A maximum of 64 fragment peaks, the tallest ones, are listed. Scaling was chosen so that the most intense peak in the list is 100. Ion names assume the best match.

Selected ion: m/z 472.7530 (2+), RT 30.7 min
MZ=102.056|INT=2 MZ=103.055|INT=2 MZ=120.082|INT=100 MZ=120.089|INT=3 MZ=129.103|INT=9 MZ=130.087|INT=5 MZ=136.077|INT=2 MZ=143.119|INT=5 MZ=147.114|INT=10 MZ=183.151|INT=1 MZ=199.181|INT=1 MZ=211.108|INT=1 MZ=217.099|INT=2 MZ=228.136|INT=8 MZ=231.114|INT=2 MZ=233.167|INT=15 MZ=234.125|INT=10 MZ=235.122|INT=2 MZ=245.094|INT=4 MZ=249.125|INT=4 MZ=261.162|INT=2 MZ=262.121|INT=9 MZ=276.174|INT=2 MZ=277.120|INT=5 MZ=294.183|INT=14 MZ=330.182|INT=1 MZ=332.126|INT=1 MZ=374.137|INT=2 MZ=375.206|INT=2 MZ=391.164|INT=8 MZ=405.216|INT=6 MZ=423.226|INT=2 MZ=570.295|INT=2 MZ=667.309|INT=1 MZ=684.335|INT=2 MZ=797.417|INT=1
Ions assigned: y1 (147.114), y2 (294.183), y3 (423.226), y4 (570.295), y5 (684.335), y6 (797.417), b2 (261.162), b3 (375.206), y1-H2O (129.103), y1-NH3 (130.087), y2-H2O (276.174), y3-H2O (405.216), y5-NH3 (667.309), a2 (233.167), int LN (228.136), int NF-CO (234.125), int FE-CO (249.125), int NF (262.121), int FE (277.120), int NFE (391.164), imm(E) (102.056), imm(F) (120.082)
Match: FLNFEFK
Chance of being right: 0.99
Calculated mass: 943.4804 Da
Mass error: +11.7 ppm
Backbone bonds with an ion: 6 of 6
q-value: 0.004
Protein's organism: Clonorchis sinensis

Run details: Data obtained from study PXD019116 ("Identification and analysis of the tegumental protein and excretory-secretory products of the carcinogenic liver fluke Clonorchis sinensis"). The study covers Rattus norvegicus and Clonorchis sinensis. Proteome characterisation of adult Clonorchis sinensis liver flukes, a carcinogenic parasite, to find excretory-secretory products, tegument proteins and outer surface proteins. Three fractions were each analysed once: 6-h culture supernatant, sequentially extracted tegument, and surface-biotinylated proteins purified by streptavidin. Conditions of this sample: time: adult stage. The peptides come from proteins digested with trypsin. Note that the instrument was LTQ Orbitrap Elite.